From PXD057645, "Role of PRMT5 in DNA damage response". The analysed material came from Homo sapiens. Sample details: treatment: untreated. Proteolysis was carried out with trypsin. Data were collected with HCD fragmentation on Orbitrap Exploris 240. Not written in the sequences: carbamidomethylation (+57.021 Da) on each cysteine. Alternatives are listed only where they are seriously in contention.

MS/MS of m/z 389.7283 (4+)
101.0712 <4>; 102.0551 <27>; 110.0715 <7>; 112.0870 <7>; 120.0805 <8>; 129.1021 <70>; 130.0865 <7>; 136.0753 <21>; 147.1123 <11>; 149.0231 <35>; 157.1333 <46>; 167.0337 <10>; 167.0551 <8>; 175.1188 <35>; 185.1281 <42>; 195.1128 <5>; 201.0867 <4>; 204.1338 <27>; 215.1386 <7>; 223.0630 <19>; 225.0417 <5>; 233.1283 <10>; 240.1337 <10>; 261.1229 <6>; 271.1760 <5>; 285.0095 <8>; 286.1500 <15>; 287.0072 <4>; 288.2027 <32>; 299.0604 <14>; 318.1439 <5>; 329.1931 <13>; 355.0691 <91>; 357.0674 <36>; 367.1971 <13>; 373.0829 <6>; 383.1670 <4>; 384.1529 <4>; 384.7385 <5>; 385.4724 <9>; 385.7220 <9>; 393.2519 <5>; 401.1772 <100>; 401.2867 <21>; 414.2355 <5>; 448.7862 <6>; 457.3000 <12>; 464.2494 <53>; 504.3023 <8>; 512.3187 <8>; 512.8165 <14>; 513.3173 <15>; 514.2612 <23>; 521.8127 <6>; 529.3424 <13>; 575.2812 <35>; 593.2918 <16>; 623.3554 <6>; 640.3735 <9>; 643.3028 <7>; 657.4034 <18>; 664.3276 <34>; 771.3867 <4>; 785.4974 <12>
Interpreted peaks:
| m/z | ion |
|---|---|
| 175.1188 | y1 +R |
| 288.2027 | y2 +L |
| 401.2867 | y3 +L |
| 529.3424 | y4 +Q |
| 657.4034 | y5 +Q |
| 785.4974 | y6 +K |
| 393.2519 | y6 2+ |
| 457.3000 | y7 2+ +K |
| 286.1500 | b2 +RE |
| 401.1772 | b3 +D |
| 514.2612 | b4 +L |
| 643.3028 | b5 +E |
| 271.1760 | y2-NH3 |
| 512.3187 | y4-NH3 |
| 640.3735 | y5-NH3 |
| 384.7385 | y6-NH3 2+ |
| 448.7862 | y7-NH3 2+ |
| 512.8165 | y8-H2O 2+ |
| 383.1670 | b3-H2O |
| 384.1529 | b3-NH3 |
| 385.4724 | precursor-NH3 4+ |
| 513.3173 | internal KKQQ |
| 101.0712 | imm. Q |
| 102.0551 | imm. E |
| 112.0870 | imm. R-NH3 |
| 385.7220 | precursor-NH3 4+ iso1 |
Proposed sequence: REDLEKKQQLLR - confident
Modifications: none
Formula: C66H118N22O21
Monoisotopic mass: 1554.8842 Da
Precursor error: -0.1 ppm
Explained intensity: 37%
Bonds covered: 10 of 11
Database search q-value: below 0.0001
Source protein: Structural maintenance of chromosomes protein 3 (SMC3, Q9UQE7)
Taxon: Homo sapiens
Measured neutral mass: 1554.884 Da
Residues whose order the peaks leave open: R1-E2